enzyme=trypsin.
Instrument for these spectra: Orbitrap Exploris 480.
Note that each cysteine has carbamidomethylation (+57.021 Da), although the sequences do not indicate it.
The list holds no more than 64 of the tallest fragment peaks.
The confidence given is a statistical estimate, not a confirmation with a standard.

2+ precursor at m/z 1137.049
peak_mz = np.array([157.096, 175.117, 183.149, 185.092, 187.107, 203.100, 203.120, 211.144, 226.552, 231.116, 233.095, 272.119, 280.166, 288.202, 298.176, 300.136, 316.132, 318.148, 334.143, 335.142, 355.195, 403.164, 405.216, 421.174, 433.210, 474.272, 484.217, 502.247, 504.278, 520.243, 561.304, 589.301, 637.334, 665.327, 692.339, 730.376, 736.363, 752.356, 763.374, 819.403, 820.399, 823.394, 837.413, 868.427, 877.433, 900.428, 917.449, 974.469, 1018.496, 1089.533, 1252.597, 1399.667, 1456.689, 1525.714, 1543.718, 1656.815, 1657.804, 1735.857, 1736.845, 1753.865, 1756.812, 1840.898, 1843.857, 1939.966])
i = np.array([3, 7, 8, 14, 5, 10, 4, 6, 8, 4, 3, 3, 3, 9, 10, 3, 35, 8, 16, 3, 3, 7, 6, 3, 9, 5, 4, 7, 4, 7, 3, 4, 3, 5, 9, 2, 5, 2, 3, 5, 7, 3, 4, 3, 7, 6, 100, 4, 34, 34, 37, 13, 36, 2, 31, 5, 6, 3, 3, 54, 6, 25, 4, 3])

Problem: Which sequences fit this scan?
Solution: {"TTMVSPLSGFYATPGAGMSEIR": "99%"}

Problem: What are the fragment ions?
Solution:
917.45,y9
1753.87,y17
1252.60,y12
1456.69,y14
316.13,b3-18
1018.50,y10
1089.53,y11
1543.72,y15
1840.90,y18
334.14,b3
185.09,b2-18
1399.67,y13
298.18,internal SPL
203.10,b2
288.20,y2
692.34,y6
433.21,b4
318.15,internal MVS
183.15,internal PL-28
520.24,b5
820.40,y8
877.43,y17(2+)
175.12,y1
405.22,a4
211.14,internal PL
900.43,y9-17
187.11,internal VS
1656.82,y16
665.33,internal PLSGFY
504.28,y4
203.12,internal MV-28
231.12,internal MV
763.37,y7
233.10,internal TM
355.20,internal PLSG
1939.97,y19
300.14,internal MVS-18
1735.86,y17-18
868.43,y17-18(2+)
280.17,internal SPL-18
1525.71,y15-18
730.38,b7

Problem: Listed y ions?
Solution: y1, y2, y4, y6, y7, y8, y9, y10, y11, y12, y13, y14, y15, y16, y17, y18 and y19.

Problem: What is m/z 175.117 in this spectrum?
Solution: m/z 175.117 is assigned as y1, that is, the last residue (R), charge 1+.